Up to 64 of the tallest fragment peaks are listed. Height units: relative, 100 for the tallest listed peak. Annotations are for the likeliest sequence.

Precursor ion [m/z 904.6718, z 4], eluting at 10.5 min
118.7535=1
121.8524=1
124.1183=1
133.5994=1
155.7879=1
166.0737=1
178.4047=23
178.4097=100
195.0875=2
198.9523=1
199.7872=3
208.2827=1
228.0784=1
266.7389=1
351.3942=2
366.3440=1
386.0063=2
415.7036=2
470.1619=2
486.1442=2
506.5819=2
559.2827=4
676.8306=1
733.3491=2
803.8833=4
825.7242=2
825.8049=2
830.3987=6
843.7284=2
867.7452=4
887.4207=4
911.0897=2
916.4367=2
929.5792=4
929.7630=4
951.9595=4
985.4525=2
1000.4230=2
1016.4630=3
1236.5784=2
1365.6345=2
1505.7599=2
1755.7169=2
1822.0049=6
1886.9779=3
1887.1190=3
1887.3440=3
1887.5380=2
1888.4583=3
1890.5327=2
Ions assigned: 195.0875 b(2); 415.7036 y(8)^2+; 559.2827 y(5); 733.3491 y(7); 803.8833 b(15)^2+; 830.3987 y(8); 843.7284 b(25)^3+; 887.4207 y(9); 916.4367 b(17)^2+; 951.9595 b(18)^2+; 1016.4630 y(10); 1236.5784 b(24)^2+
Possible identities:
  GHPAQRPEPSPPEPEPQAPEGSQAGAEGPSSPEASR: 90%
Theoretical neutral mass: 3614.6622 Da
Error: -1.1 ppm
Intensity explained: 16%
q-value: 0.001
Protein match: Rho GTPase-activating protein SYDE1 (SYDE1, Q6ZW31)
Organism: Homo sapiens
Stretches of unproven order: G1-H2, P3-E15, P16-Q17, P19-A24, P32-R36

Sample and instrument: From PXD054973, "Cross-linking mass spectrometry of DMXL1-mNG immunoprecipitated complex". Organism(s): Homo sapiens. Experimental condition: strain: U2OS; material: cells; genotype: DMXL1-mNeonGreen tagged; extract: anti-mNeonGreen immunoprecipitate, DSSO cross-linked peptides. Proteins were subjected to digestion with trypsin. Instrument used: Orbitrap Fusion Lumos. Fragmentation used: HCD.